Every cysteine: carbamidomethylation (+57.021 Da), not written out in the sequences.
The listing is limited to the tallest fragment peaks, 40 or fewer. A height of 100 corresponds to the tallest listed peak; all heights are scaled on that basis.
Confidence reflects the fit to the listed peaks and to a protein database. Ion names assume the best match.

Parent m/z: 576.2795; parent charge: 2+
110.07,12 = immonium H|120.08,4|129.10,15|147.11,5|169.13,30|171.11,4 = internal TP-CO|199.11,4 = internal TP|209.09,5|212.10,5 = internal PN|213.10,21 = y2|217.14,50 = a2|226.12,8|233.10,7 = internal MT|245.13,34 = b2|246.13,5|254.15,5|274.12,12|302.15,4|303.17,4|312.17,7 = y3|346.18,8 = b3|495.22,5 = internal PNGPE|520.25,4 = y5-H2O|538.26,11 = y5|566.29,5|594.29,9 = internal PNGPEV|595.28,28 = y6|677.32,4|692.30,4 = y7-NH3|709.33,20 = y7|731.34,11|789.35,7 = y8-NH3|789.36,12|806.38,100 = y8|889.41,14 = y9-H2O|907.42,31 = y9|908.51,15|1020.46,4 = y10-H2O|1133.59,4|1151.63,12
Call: LMTPNGPEVHG (firm, 99%)
Mods: none; Molecular formula: C49H78N14O16S; Monoisotopic mass: 1150.5441 Da; Precursor error: +0.3 ppm; Cleavages seen: 7 of 10; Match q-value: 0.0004; Residues the ladder does not order: L1-M2, P7-E8, H10-G11

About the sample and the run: The proteins had been digested by trypsin. The measurements were made on Orbitrap Fusion Lumos.